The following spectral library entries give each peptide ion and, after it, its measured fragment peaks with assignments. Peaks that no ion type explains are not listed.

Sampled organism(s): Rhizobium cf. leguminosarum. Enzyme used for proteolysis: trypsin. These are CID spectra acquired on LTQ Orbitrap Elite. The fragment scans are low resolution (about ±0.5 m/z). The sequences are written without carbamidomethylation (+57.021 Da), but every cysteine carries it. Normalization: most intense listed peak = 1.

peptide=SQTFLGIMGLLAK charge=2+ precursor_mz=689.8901
215.81 = 0.089 [b2]
298.85 = 0.089 [b3-18]
331.00 = 0.104 [y3]
444.08 = 0.075 [y4]
446.00 = 0.139 [b4-18]
464.00 = 0.033 [b4]
501.16 = 0.268 [y5]
549.08 = 0.050 [a5]
559.04 = 0.157 [b5-18]
573.22 = 0.125 [y11-18(2+)]
577.11 = 0.212 [b5]
616.10 = 0.053 [b6-18]
632.20 = 0.358 [y6]
633.10 = 0.039 [y6+i]
634.18 = 0.097 [b6]
635.19 = 0.031 [b6+i]
680.69 = 1.000 [p-18(2+)]
729.21 = 0.123 [b7-18]
745.28 = 0.132 [y7]
746.33 = 0.025 [y7+i]
747.14 = 0.107 [b7]
802.28 = 0.821 [y8]
803.20 = 0.116 [y8+i]
860.21 = 0.094 [b8-18]
861.14 = 0.043 [b8-18+i]
878.21 = 0.167 [b8]
915.39 = 0.332 [y9]
916.22 = 0.080 [y9+i]
935.21 = 0.035 [b9]
1030.37 = 0.062 [b10-18]
1048.34 = 0.082 [b10]
1062.46 = 0.278 [y10]
1063.40 = 0.087 [y10+i]
1143.49 = 0.025 [b11-18]
1145.47 = 0.080 [y11-18]
1161.47 = 0.091 [b11]
1162.49 = 0.042 [b11+i]
1163.53 = 0.494 [y11]
1164.52 = 0.146 [y11+i]
1214.46 = 0.029 [b12-18]
1232.48 = 0.058 [b12]
Match probability: 99%

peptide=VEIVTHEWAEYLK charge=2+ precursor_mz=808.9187
342.00 = 0.222 [b3]
441.00 = 0.113 [b4]
524.09 = 0.083 [b5-18]
538.04 = 0.196 [y8(2+)]
542.15 = 0.059 [b5]
552.14 = 0.122 [y4]
588.59 = 0.182 [y9(2+) or b10-18(2+)]
623.13 = 0.146 [y5]
638.22 = 0.313 [y10(2+)]
661.14 = 0.055 [b6-18]
679.15 = 0.168 [b6]
680.04 = 0.066 [b6+i]
694.69 = 1.000 [y11(2+)]
750.21 = 0.089 [y12-18(2+)]
759.18 = 0.235 [y12(2+)]
790.23 = 0.064 [b7-18]
799.80 = 0.180 [p-18(2+)]
920.37 = 0.055 [y7-18]
938.30 = 0.419 [y7]
939.33 = 0.196 [y7+i]
994.37 = 0.188 [b8]
995.43 = 0.062 [b8+i]
1065.40 = 0.180 [b9]
1066.37 = 0.065 [b9+i]
1075.38 = 0.965 [y8]
1076.37 = 0.333 [y8+i]
1158.38 = 0.055 [y9-18]
1176.37 = 0.943 [y9]
1177.44 = 0.448 [y9+i]
1194.40 = 0.356 [b10]
1195.44 = 0.133 [b10+i]
1258.54 = 0.063 [y10-17]
1275.54 = 0.290 [y10]
1276.52 = 0.187 [y10+i]
1357.47 = 0.300 [b11]
1358.49 = 0.183 [b11+i]
1388.49 = 0.131 [y11]
1389.49 = 0.116 [y11+i]
1470.48 = 0.206 [b12]
1471.57 = 0.142 [b12+i]
Match probability: 99%